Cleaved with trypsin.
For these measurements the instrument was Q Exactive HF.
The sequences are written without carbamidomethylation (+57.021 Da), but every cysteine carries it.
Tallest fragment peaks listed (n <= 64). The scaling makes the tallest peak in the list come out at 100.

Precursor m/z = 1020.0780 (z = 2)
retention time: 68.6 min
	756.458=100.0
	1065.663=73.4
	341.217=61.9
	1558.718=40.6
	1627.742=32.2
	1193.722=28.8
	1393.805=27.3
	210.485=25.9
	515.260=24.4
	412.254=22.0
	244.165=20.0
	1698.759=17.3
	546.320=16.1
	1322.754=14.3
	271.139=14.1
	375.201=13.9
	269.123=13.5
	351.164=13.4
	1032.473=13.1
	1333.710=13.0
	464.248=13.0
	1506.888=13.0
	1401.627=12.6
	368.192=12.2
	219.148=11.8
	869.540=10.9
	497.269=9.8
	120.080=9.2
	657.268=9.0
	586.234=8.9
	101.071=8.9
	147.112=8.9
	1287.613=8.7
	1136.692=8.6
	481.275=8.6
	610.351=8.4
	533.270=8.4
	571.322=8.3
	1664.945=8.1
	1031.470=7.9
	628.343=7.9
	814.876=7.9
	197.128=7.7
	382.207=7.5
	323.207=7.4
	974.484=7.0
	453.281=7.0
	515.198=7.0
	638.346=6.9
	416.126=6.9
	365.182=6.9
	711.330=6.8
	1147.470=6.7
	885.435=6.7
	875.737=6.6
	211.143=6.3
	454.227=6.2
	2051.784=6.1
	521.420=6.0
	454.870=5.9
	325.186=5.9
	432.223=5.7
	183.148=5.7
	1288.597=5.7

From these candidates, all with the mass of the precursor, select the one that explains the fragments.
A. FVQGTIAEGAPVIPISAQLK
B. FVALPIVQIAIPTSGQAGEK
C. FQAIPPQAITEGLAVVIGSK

A (FVQGTIAEGAPVIPISAQLK).

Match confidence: almost certain, 99%
Assignments: 756.46: y7 | 1065.66: y10 | 1193.72: y12 | 1393.81: y14 | 515.26: b5-H2O | 546.32: y5 | 1322.75: y13 | 375.20: b3 | 1506.89: y15 | 219.15: a2 | 869.54: y8 | 497.27: int(PISAQ) | 120.08: imm. F | 101.07: imm. Q | 147.11: y1 | 1136.69: y11 | 610.35: int(PISAQL) | 533.27: b5 | 1664.95: y17 | 628.34: b6-H2O | 197.13: int(PV) | 974.48: b10 | 885.44: b9-H2O | 211.14: int(IP) | 325.19: int(GAPV) | 432.22: b4 | 183.15: int(IP-CO)